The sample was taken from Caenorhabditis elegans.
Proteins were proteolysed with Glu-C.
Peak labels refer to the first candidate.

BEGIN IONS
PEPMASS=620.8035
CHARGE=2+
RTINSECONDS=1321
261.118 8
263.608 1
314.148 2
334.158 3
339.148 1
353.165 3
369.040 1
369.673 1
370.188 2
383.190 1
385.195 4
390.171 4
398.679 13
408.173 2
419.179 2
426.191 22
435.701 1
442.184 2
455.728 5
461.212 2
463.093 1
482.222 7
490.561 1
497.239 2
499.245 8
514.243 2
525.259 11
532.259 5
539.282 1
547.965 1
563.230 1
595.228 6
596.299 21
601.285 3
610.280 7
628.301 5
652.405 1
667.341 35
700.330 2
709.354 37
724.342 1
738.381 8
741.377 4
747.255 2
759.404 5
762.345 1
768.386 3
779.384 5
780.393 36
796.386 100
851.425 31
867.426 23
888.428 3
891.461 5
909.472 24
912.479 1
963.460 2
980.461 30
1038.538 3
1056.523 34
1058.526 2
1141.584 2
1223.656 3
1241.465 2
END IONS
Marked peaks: b5+ (482.222) | y5-H2O+ (514.243) | y5+ (532.259) | internal PAEQVA (596.299) | b6+ (610.280) | b7+ (709.354) | y7-H2O+ (741.377) | b8+ (780.393) | b9+ (851.425) | y8+ (888.428) | b10+ (980.461) | y10+ (1056.523)
Sequence: (+42.01)-AAPAEQVAAEIE [0.99]
Modified residues: acetylation on the N-terminus
Error: -4.7 ppm
Intensity explained: 38%
Bond coverage: 8 of 11
Protein's organism: Caenorhabditis elegans
Measured neutral mass: 1239.592 Da